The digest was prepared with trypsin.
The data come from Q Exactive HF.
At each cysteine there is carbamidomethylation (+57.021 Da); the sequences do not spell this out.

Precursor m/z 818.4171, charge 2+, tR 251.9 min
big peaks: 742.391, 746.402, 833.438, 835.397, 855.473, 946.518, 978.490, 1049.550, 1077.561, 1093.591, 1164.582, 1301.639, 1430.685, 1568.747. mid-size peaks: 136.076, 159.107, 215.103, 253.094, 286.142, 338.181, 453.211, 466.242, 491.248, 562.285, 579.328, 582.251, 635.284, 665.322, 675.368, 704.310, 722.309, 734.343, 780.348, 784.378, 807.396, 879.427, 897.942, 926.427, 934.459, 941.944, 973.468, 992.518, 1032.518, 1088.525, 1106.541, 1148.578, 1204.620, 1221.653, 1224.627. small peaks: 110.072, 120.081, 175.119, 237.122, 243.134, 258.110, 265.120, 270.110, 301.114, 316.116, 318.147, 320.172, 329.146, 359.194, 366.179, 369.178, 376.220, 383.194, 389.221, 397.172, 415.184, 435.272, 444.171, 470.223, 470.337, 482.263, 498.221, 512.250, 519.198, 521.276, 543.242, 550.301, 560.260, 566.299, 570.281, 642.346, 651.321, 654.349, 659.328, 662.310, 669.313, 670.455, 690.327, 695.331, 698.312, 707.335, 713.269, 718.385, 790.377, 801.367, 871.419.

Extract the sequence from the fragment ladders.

A precursor at m/z 818.4171 with charge 2+ means a neutral mass of 1634.820 Da.

Beginning at water plus a proton (19.018), read the y ions from the C-terminus:
y ion 376.220: +357.202 = an unresolved gap
y ion 491.248: +115.028 = D
y ion 562.285: +71.037 = A
y ion 675.368: +113.083 = L/I
y ion 746.402: +71.034 = A
y ion 833.438: +87.036 = S
y ion 946.518: +113.080 = L/I
y ion 1093.591: +147.073 = F
y ion 1221.653: +128.062 = Q
Going from the last y ion to the whole peptide (MH+): 414.17 = an unresolved gap

The b ladder begins at 1.007 (a proton) and is read from the N-terminus:
b2 215.103: +214.096 = a gap consistent with D + V
b3 286.142: +71.039 = A
b4 415.184: +129.042 = E
b5 543.242: +128.058 = Q

The steps fix [214.096]AEQFLSALAD[357.202], where a mass stands for residues that they leave open. L is written for L/I.

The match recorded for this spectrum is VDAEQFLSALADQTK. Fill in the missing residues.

214.096 = VD (calculated 214.095)
357.202 = QTK (calculated 357.201)
Its calculated mass is 1634.815 Da, and the precursor gives 1634.820.

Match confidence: 99%
Peak annotations: 833.44 y8, 1093.59 y10, 946.52 y9, 746.40 y7, 562.29 y5, 675.37 y6, 1204.62 y11-NH3, 491.25 y4, 1221.65 y11, 215.10 b2, 286.14 b3, 120.08 F immonium, 543.24 b5, 376.22 y3, 444.17 DAEQ internal, 359.19 y3-NH3, 329.15 AEQ internal, 397.17 b4-H2O, 316.12 DAE internal, 415.18 b4, 389.22 QFL internal